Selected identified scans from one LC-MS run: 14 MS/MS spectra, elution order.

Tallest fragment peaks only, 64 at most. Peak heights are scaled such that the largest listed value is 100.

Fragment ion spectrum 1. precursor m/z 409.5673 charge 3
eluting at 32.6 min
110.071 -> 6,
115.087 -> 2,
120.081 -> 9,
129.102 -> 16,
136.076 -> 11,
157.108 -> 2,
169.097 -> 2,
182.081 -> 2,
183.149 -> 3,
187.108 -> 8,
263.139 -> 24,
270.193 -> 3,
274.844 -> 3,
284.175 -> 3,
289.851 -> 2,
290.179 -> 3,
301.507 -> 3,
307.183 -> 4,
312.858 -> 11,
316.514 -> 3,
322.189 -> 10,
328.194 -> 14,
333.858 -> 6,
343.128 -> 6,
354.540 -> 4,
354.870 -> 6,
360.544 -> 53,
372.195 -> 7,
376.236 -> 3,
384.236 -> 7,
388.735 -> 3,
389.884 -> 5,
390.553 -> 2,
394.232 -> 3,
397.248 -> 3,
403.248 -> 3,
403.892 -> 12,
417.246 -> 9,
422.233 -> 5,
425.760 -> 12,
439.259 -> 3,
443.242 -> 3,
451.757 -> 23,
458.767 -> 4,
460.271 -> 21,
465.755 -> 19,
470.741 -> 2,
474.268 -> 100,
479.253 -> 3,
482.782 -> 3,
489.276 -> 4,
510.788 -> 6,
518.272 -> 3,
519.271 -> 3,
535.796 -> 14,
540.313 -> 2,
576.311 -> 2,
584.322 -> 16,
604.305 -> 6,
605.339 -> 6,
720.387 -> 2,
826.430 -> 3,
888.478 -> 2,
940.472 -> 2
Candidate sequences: {"RLNPRRGNPF": 0.99}
Modifications: none; Calculated mass: 1225.6792 Da; Species: Homo sapiens; Order not shown by the fragments: P4-R6, P9-F10
What each peak is: 120.081 is immonium F, 263.139 is y2, 270.193 is b2, 384.236 is b3, 388.735 is b6-NH3 2+, 397.248 is b6 2+, 403.892 is p-NH3 3+, 417.246 is b7-NH3 2+, 422.233 is y7 2+, 425.760 is b7 2+, 470.741 is y8-NH3 2+, 474.268 is b8-NH3 2+, 479.253 is y8 2+, 482.782 is b8 2+, 535.796 is y9 2+, 826.430 is y7-NH3, 940.472 is y8-NH3

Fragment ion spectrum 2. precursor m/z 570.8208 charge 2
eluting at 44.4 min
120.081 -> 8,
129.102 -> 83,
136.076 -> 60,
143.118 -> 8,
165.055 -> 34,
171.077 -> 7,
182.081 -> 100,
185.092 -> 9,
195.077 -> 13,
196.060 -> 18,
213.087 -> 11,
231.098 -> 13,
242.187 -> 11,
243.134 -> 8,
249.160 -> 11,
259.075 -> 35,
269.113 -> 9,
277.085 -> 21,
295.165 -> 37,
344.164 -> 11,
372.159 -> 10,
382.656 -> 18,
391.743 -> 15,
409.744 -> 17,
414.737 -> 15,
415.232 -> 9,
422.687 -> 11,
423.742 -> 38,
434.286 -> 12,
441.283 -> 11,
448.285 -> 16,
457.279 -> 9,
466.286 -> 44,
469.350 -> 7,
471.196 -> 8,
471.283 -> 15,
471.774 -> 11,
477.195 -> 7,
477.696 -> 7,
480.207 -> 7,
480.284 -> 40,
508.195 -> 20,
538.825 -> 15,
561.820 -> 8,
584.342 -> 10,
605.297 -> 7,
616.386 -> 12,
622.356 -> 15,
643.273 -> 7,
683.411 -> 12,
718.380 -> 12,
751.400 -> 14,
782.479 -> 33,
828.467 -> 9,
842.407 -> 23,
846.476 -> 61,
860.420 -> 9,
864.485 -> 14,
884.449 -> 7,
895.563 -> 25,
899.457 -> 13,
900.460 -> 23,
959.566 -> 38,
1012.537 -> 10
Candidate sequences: {"KLKVM(+15.99)TELY": 0.99}
Modifications: oxidation on M5; Calculated mass: 1139.6260 Da; Order not shown by the fragments: K3-V4, T6-E7
What each peak is: 136.076 is immonium Y, 182.081 is y1, 213.087 is int(TE-H2O), 231.098 is int(TE), 242.187 is b2, 243.134 is int(EL), 295.165 is y2, 414.737 is b7-H2O 2+, 415.232 is b7-NH3 2+, 423.742 is b7 2+, 469.350 is b4, 471.283 is b8-H2O 2+, 471.774 is b8-NH3 2+, 480.284 is b8 2+, 538.825 is p-CH4SO 2+, 561.820 is p-H2O 2+, 616.386 is b5, 782.479 is b7-CH4SO, 828.467 is b7-H2O, 846.476 is b7, 895.563 is b8-CH4SO, 899.457 is y7, 959.566 is b8, 1012.537 is y8
Likely interfering peptide: EM(+15.99)IEAAKAVY/2 at m/z 570.78, with 277.085 is b2, 622.356 is y6, 751.400 is y7, 860.420 is b8, 864.485 is y8

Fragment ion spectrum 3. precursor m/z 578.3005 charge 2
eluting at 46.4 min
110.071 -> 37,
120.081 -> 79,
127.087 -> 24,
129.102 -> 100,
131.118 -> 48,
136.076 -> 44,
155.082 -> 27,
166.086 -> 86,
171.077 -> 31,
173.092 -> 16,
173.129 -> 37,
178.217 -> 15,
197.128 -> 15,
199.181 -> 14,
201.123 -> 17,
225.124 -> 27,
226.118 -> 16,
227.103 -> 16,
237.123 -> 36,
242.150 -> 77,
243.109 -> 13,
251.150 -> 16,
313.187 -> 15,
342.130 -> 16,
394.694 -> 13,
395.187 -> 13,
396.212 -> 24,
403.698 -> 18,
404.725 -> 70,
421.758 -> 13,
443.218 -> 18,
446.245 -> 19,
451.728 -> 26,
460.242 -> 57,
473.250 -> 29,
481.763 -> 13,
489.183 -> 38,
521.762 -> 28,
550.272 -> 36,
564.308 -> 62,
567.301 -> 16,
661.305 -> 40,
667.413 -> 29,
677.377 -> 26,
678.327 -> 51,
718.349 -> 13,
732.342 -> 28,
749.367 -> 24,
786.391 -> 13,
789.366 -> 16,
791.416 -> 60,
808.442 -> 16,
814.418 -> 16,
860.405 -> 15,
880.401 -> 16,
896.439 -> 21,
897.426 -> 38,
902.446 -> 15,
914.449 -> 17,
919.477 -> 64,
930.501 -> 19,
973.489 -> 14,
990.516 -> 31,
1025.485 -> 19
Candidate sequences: {"LQQGHLNQAF": 0.99}
Modifications: none; Calculated mass: 1154.5833 Da; Species: Homo sapiens; Order not shown by the fragments: G4-L6
What each peak is: 110.071 is immonium H, 120.081 is immonium F, 166.086 is y1, 225.124 is b2-NH3, 237.123 is y2, 242.150 is b2, 243.109 is int(NQ), 251.150 is int(HL), 396.212 is b7 2+, 451.728 is b8-NH3 2+, 460.242 is b8 2+, 521.762 is y9 2+, 677.377 is b6, 786.391 is y7, 791.416 is b7, 897.426 is y8-NH3, 902.446 is b8-NH3, 914.449 is y8, 919.477 is b8, 973.489 is b9-NH3, 990.516 is b9, 1025.485 is y9-NH3

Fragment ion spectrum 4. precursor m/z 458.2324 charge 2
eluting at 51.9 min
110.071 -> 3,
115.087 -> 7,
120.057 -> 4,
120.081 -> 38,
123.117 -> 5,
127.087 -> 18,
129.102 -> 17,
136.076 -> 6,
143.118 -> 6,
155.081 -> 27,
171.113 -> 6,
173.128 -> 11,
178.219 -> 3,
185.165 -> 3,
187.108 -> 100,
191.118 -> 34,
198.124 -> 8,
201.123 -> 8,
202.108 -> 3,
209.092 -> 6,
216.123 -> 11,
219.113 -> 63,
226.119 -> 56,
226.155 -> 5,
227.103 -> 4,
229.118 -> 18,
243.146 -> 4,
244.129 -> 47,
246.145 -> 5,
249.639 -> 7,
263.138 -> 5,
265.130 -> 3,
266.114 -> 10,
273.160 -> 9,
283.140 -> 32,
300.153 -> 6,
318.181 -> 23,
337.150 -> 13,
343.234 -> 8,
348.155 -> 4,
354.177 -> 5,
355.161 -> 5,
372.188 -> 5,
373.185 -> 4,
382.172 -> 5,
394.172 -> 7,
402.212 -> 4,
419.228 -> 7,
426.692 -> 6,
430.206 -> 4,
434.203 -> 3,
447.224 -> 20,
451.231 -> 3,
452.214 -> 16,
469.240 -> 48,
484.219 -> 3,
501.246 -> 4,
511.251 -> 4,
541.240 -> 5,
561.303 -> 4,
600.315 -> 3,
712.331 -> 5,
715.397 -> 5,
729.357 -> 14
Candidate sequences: {"FAVEPQGPA": 0.99}
Modifications: none; Calculated mass: 914.4498 Da; Species: Homo sapiens; Order not shown by the fragments: F1-A2, P8-A9
What each peak is: 120.081 is immonium F, 127.087 is int(GP-CO), 143.118 is int(AV-CO), 155.081 is int(GP), 171.113 is int(AV), 187.108 is y2, 191.118 is a2, 201.123 is int(VE-CO), 209.092 is int(EP-H2O), 219.113 is b2, 226.119 is y3-H2O, 227.103 is int(EP), 229.118 is int(VE), 244.129 is y3, 283.140 is int(PQG), 300.153 is int(AVE), 318.181 is b3, 354.177 is y4-H2O, 355.161 is y4-NH3, 372.188 is y4, 419.228 is a4, 447.224 is b4, 452.214 is y5-NH3, 469.240 is y5, 712.331 is b7-NH3, 729.357 is b7

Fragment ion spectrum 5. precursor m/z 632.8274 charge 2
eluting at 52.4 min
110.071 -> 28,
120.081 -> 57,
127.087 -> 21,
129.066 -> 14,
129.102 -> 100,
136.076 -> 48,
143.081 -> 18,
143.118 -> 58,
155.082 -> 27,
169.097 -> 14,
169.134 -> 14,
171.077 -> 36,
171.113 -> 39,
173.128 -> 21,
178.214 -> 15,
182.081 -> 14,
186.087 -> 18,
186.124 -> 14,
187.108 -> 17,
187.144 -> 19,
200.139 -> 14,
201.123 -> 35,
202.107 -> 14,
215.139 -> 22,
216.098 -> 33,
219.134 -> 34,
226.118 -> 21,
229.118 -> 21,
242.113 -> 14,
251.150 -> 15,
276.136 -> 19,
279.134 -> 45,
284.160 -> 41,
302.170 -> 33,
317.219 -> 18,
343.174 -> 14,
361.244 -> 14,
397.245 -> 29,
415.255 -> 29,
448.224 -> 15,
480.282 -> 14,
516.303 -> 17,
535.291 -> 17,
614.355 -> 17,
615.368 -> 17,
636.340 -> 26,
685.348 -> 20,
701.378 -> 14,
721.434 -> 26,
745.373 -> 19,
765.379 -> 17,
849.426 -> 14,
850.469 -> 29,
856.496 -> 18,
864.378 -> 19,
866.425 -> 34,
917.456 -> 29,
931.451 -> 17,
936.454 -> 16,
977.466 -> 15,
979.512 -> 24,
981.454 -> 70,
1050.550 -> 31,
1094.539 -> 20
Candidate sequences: {"GLIDTETAM(+15.99)KAV": 0.99}
Modifications: oxidation on M9; Calculated mass: 1263.6381 Da; Species: Homo sapiens; Order not shown by the fragments: G1-L2, A8-M9, K10-V12
What each peak is: 143.118 is a2, 171.113 is b2, 317.219 is y3, 535.291 is y5, 636.340 is y6, 701.378 is y7-CH4SO, 765.379 is y7, 866.425 is y8, 917.456 is y9-CH4SO, 981.454 is y9, 1094.539 is y10

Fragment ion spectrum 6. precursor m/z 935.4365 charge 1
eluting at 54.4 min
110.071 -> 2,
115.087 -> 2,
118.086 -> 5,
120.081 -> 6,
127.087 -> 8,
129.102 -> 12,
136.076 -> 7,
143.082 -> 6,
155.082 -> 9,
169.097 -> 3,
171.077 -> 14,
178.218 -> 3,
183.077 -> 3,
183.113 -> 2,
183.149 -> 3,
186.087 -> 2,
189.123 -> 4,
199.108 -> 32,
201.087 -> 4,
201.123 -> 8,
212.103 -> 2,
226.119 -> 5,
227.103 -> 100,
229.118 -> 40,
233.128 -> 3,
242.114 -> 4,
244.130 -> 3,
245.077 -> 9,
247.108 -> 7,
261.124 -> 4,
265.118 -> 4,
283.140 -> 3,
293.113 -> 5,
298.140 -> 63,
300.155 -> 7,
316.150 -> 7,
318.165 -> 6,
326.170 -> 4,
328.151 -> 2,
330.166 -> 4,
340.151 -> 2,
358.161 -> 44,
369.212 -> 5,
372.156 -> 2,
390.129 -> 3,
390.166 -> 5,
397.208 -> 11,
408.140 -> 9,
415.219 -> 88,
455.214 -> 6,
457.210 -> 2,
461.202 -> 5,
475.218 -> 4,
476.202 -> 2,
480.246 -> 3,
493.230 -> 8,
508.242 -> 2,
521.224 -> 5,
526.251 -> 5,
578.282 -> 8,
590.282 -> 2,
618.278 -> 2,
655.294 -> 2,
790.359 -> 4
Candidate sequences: {"LDEYPEAV": 0.99}
Modifications: none; Calculated mass: 934.4284 Da; Species: Homo sapiens; Order not shown by the fragments: L1-D2
What each peak is: 118.086 is y1, 136.076 is immonium Y, 189.123 is y2, 201.123 is a2, 229.118 is b2, 298.140 is int(PEA), 300.155 is y3-H2O, 318.165 is y3, 330.166 is a3, 358.161 is b3, 372.156 is int(EYP-H2O), 390.129 is int(DEY-H2O), 390.166 is int(EYP), 397.208 is y4-H2O, 408.140 is int(DEY), 415.219 is y4, 461.202 is int(YPEA), 493.230 is a4, 521.224 is b4, 578.282 is y5, 590.282 is a5, 618.278 is b5

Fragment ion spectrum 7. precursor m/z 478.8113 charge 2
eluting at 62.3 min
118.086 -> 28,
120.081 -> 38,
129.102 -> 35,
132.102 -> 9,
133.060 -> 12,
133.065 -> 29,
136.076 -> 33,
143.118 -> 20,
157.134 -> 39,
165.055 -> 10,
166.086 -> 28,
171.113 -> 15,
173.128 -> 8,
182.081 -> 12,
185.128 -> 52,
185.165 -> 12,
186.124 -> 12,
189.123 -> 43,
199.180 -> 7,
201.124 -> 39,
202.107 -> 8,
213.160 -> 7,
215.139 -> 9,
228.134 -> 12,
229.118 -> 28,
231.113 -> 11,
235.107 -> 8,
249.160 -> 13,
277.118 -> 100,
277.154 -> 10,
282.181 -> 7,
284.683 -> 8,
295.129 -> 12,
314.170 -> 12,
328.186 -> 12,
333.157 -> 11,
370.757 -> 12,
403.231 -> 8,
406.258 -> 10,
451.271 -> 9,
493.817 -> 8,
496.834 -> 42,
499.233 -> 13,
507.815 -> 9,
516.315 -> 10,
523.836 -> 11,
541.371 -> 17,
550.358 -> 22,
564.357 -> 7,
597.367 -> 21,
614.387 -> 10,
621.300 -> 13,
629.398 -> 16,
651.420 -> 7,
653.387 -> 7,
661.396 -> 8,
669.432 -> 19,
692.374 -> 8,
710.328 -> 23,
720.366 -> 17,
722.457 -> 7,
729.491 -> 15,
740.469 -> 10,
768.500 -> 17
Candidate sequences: {"VQKLSLVAV": 0.90}
Modifications: none; Calculated mass: 955.6066 Da; Species: Homo sapiens; Order not shown by the fragments: V1-Q2, K3-L6
What each peak is: 118.086 is y1, 171.113 is y2-H2O, 189.123 is y2, 228.134 is b2, 651.420 is b6-H2O, 669.432 is b6, 729.491 is y7, 768.500 is b7

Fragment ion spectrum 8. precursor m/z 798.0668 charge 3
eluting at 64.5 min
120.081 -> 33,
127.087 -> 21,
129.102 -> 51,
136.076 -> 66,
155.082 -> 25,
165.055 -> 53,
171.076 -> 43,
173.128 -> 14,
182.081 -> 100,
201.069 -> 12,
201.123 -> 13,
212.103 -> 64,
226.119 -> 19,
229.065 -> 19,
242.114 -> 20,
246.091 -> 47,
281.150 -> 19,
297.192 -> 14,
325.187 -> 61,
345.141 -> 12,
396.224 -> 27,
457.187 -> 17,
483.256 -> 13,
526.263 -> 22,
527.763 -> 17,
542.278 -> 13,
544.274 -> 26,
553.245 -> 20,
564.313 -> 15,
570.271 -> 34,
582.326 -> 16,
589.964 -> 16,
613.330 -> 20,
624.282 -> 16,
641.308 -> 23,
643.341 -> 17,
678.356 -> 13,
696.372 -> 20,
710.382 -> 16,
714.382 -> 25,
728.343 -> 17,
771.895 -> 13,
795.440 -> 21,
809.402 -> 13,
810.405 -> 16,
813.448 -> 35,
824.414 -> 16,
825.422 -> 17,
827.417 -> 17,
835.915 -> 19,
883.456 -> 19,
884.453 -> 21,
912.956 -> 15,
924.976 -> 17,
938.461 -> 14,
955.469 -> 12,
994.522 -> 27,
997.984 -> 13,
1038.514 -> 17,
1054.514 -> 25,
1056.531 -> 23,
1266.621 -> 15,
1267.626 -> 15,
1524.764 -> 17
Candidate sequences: {"MNPNIASVQTNEVGLKQADTVY": 0.99}
Modifications: none; Calculated mass: 2391.1740 Da; Species: Homo sapiens; Order not shown by the fragments: M1-N2, P3-N4, T10-V13, G14-L15, K16-T20
What each peak is: 136.076 is immonium Y, 182.081 is y1, 229.065 is b2-NH3, 246.091 is b2, 281.150 is y2, 325.187 is int(PNI), 345.141 is int(TNE), 396.224 is int(PNIA), 457.187 is b4, 483.256 is int(PNIAS), 542.278 is a5, 553.245 is b5-NH3, 570.271 is b5, 582.326 is int(PNIASV), 624.282 is b6-NH3, 641.308 is b6, 728.343 is b7, 809.402 is b8-H2O, 824.414 is y7, 825.422 is y7 iso1, 827.417 is b8, 955.469 is b9, 994.522 is y9, 1038.514 is b10-H2O

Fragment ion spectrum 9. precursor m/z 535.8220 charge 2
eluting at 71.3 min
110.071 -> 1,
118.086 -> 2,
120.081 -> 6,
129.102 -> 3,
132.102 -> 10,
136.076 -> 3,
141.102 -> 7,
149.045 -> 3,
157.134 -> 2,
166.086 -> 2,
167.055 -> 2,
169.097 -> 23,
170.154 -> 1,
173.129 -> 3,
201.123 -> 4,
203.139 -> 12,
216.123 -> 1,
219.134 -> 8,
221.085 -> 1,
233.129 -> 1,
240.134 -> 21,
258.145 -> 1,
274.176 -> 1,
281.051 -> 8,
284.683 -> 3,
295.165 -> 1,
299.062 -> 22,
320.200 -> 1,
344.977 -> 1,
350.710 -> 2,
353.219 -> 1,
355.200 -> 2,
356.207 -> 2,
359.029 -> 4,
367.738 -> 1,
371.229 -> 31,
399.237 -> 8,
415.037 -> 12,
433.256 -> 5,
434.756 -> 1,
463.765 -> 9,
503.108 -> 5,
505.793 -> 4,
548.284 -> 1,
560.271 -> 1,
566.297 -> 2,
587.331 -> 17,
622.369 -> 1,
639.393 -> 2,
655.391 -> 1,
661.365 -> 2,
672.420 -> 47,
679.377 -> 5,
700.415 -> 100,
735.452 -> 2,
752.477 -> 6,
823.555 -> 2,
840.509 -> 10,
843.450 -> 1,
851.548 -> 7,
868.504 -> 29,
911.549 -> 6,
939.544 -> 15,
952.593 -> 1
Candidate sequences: {"RLYPGIPAAL": 0.99}
Modifications: none; Calculated mass: 1069.6284 Da; Species: Homo sapiens; Order not shown by the fragments: R1-Y3, P4-G5
What each peak is: 132.102 is y1, 136.076 is immonium Y, 141.102 is int(PA-CO), 169.097 is int(PA), 203.139 is y2, 240.134 is int(PAA), 274.176 is y3, 350.710 is b6 2+, 353.219 is y4-H2O, 371.229 is y4, 399.237 is b7 2+, 433.256 is b3, 434.756 is b8 2+, 587.331 is b5, 672.420 is a6, 700.415 is b6, 840.509 is a8, 868.504 is b8, 911.549 is a9, 939.544 is b9

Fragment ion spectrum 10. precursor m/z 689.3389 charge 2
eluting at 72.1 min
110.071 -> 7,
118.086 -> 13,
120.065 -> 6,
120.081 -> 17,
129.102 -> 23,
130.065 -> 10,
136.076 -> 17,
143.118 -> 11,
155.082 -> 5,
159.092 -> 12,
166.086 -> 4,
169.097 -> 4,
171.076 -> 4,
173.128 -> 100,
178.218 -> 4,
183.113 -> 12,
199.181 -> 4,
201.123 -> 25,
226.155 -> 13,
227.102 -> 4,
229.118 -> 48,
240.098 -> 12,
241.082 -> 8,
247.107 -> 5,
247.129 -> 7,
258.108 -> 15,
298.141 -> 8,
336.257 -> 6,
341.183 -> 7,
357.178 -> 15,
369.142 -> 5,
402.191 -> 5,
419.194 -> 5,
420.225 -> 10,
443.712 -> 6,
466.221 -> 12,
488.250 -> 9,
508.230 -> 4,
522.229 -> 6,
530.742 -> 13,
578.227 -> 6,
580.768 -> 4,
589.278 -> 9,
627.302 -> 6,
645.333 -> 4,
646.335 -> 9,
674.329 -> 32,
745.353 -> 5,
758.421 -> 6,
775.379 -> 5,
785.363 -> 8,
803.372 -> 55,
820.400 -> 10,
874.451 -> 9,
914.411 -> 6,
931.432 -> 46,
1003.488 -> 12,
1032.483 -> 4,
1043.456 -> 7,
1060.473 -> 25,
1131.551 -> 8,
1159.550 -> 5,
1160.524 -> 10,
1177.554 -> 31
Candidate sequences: {"SLPKDFWEQEV": 0.99}
Modifications: none; Calculated mass: 1376.6612 Da; Species: Homo sapiens; Order not shown by the fragments: S1-L2, P3-W7
What each peak is: 118.086 is y1, 120.081 is immonium F, 159.092 is immonium W, 173.128 is a2, 183.113 is b2-H2O, 201.123 is b2, 226.155 is int(PK), 229.118 is y2-H2O, 240.098 is int(EQ-H2O), 247.129 is y2, 258.108 is int(EQ), 341.183 is int(PKD), 357.178 is y3-H2O, 488.250 is int(PKDF), 578.227 is int(DFWE), 580.768 is y9-NH3 2+, 589.278 is y9 2+, 674.329 is int(PKDFW), 803.372 is int(PKDFWE), 874.451 is b7, 1003.488 is b8, 1131.551 is b9, 1159.550 is y9-H2O, 1160.524 is y9-NH3, 1177.554 is y9

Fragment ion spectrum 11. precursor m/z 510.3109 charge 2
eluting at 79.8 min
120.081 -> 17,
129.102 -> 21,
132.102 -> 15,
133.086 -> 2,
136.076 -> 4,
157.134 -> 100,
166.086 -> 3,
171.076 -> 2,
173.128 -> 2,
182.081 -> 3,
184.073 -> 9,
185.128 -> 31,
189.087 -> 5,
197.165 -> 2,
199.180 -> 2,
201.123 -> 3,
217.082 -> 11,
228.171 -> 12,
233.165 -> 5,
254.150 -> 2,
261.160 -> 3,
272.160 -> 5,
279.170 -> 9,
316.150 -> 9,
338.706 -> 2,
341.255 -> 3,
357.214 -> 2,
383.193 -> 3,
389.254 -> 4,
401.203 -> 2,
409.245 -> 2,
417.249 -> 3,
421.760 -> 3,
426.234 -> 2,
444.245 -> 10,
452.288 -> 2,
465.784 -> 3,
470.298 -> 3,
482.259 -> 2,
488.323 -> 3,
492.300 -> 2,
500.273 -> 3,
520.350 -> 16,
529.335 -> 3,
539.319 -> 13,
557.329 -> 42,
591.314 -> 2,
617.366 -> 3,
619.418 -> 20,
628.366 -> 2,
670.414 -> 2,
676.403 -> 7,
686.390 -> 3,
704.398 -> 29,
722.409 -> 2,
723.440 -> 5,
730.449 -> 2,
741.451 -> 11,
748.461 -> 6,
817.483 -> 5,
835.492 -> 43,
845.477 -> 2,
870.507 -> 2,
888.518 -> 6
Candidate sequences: {"ALSEVKLFI": 0.99}
Modifications: none; Calculated mass: 1018.6063 Da; Species: Homo sapiens; Order not shown by the fragments: A1-L2
What each peak is: 120.081 is immonium F, 132.102 is y1, 157.134 is a2, 173.128 is int(LS-CO), 185.128 is b2, 189.087 is int(SE-CO), 201.123 is int(LS), 217.082 is int(SE), 228.171 is int(VK), 254.150 is b3-H2O, 261.160 is y2-H2O, 272.160 is b3, 279.170 is y2, 316.150 is int(SEV), 341.255 is int(VKL), 357.214 is int(EVK), 383.193 is b4-H2O, 389.254 is int(KLF), 401.203 is b4, 409.245 is y7-H2O 2+, 444.245 is int(SEVK), 465.784 is y8-H2O 2+, 470.298 is int(EVKL), 482.259 is b5-H2O, 488.323 is int(VKLF), 500.273 is b5, 520.350 is y4, 619.418 is y5, 628.366 is b6, 723.440 is b7-H2O, 730.449 is y6-H2O, 741.451 is b7, 748.461 is y6, 817.483 is y7-H2O, 835.492 is y7, 870.507 is b8-H2O, 888.518 is b8

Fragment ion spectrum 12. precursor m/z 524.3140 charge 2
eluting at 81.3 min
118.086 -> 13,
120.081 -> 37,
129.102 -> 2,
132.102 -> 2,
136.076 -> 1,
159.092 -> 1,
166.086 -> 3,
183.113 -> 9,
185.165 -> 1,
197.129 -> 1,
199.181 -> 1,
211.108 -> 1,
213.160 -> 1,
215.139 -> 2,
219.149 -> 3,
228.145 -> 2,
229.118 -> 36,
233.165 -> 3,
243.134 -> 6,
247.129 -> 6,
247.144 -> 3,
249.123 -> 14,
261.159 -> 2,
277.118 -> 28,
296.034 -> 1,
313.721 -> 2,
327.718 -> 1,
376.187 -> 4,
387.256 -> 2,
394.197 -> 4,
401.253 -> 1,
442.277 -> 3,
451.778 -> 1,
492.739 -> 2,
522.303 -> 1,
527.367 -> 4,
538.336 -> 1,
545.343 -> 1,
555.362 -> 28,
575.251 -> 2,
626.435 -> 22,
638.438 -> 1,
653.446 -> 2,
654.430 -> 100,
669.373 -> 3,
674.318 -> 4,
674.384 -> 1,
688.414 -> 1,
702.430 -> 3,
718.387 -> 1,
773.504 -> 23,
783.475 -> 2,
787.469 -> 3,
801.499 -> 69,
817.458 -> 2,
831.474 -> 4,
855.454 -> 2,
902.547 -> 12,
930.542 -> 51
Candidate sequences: {"ARTLLVFEV": 0.99}
Modifications: none; Calculated mass: 1046.6124 Da; Species: Homo sapiens; Order not shown by the fragments: A1-R2, T3-L4
What each peak is: 118.086 is y1, 120.081 is immonium F, 185.165 is int(LV-CO), 197.129 is int(TL-H2O), 213.160 is int(LV), 215.139 is int(TL), 219.149 is int(VF-CO), 228.145 is b2, 229.118 is y2-H2O, 247.129 is y2, 247.144 is int(VF), 249.123 is int(FE-CO), 277.118 is int(FE), 327.718 is b6 2+, 376.187 is y3-H2O, 394.197 is y3, 401.253 is b7 2+, 442.277 is b4, 527.367 is a5, 538.336 is b5-NH3, 555.362 is b5, 626.435 is a6, 654.430 is b6, 773.504 is a7, 801.499 is b7, 902.547 is a8, 930.542 is b8

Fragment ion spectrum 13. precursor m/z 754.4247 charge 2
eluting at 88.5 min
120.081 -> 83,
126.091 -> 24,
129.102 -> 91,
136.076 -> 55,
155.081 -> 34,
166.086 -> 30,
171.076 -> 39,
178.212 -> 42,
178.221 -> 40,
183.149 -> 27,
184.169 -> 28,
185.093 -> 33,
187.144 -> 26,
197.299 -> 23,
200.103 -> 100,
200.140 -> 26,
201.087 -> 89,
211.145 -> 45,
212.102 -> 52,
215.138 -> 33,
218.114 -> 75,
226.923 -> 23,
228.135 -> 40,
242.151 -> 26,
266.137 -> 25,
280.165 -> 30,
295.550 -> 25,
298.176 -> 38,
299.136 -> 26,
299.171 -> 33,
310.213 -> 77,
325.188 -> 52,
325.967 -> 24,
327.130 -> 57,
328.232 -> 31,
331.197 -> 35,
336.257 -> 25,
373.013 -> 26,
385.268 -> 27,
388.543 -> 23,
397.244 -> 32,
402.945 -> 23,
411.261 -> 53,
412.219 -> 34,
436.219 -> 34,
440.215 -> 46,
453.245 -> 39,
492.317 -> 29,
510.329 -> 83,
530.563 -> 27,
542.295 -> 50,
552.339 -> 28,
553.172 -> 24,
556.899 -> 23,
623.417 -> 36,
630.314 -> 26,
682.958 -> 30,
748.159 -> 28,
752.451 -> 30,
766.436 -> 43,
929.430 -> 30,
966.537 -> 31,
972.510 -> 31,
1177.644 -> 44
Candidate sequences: {"LSPLVLEVDPNIQA": 0.99}
Modifications: none; Calculated mass: 1506.8294 Da; Species: Homo sapiens; Order not shown by the fragments: L1-P3, V8-D9, P10-N11, Q13-A14
What each peak is: 200.103 is y2-H2O, 201.087 is y2-NH3, 218.114 is y2, 280.165 is b3-H2O, 298.176 is b3, 310.213 is int(PLV), 325.188 is int(PNI), 327.130 is int(DPN), 331.197 is y3, 397.244 is int(SPLV), 411.261 is b4, 440.215 is int(DPNI), 453.245 is int(PNIQ), 492.317 is b5-H2O, 510.329 is b5, 542.295 is y5, 552.339 is int(PLVLE), 623.417 is b6, 752.451 is b7, 1177.644 is b11

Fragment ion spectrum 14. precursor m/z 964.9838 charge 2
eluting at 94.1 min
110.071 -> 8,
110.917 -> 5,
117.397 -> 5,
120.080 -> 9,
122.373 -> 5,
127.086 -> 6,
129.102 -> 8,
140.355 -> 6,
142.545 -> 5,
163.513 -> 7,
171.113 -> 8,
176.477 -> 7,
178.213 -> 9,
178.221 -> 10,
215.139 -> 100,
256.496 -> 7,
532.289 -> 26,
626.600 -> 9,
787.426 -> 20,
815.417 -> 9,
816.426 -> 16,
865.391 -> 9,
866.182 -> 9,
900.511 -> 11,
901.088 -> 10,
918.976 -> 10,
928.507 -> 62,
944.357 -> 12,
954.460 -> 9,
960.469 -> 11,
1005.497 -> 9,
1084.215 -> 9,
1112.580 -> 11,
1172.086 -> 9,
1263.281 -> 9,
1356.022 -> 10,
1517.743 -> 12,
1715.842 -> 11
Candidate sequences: {"(-17.03)-QLGLHPWLPSAM(+15.99)EGPTPV": 0.90}
Modifications: cyclisation to pyroglutamate on the N-terminus and oxidation on M12; Calculated mass: 1927.9502 Da; Species: Homo sapiens; Order not shown by the fragments: Q1-H5, P6-W7, P9-S10, A11-T16, P17-V18
What each peak is: 110.071 is immonium H, 171.113 is int(LG), 215.139 is y2, 532.289 is b5, 787.426 is a7, 815.417 is b7, 900.511 is a8, 928.507 is b8, 1112.580 is b10

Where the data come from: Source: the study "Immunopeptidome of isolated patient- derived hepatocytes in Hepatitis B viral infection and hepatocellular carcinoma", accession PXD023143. Species sampled: Homo sapiens. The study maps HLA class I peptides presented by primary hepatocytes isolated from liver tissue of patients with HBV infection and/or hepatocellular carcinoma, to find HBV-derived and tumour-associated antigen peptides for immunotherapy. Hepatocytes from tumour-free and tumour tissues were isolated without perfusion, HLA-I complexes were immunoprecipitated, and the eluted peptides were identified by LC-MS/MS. The sample: extract: HLA-I bound peptides (immunoprecipitation). The spectra come from peptides that were not subjected to protease digestion. MS/MS on Orbitrap Fusion Lumos, fragmentation by HCD.